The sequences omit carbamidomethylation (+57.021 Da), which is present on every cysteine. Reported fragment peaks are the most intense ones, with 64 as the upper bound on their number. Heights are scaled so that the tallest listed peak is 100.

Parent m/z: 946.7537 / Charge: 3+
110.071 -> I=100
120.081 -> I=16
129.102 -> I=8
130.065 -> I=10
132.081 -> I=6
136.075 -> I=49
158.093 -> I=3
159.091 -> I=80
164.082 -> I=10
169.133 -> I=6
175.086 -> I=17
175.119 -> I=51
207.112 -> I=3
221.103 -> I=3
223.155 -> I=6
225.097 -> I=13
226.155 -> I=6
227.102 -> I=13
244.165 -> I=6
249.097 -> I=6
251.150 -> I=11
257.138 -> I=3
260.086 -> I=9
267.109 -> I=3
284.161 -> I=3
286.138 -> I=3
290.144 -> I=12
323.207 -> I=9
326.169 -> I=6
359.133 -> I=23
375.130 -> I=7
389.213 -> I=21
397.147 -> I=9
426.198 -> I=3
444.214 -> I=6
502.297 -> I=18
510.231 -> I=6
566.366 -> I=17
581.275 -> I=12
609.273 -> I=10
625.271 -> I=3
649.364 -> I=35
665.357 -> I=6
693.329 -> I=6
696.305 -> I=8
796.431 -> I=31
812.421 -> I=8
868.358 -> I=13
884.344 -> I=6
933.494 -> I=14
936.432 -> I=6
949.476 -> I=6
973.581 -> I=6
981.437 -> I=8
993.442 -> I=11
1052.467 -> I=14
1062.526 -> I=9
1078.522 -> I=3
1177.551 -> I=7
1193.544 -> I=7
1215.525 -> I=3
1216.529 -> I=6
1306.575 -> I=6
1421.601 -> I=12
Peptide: DGWLHSGDIAYW[Oxidation]DEDEHFFIVDR
P(correct): 70%
Fragment annotation:
mz,ion
110.071,imm(H)
120.081,imm(F)
136.075,imm(Y)
158.093,y1-NH3
159.091,imm(W)
175.119,y1
223.155,internal LH-CO
225.097,internal HS
249.097,internal EH-H2O
251.150,internal LH
260.086,internal SGD
267.109,internal EH
286.138,internal GDI
290.144,y2
359.133,b3
389.213,y3
397.147,internal HSGD
502.297,y4
609.273,b5
649.364,y5
696.305,b6
796.431,y6
868.358,b8
933.494,y7
981.437,b9
1052.467,b10
1062.526,y8
1177.551,y9
1215.525,b11
1216.529,b20-H2O++
1306.575,y10
1421.601,y11

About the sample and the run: Protease for the digest: trypsin. Note that the data were acquired on Q Exactive with HCD fragmentation.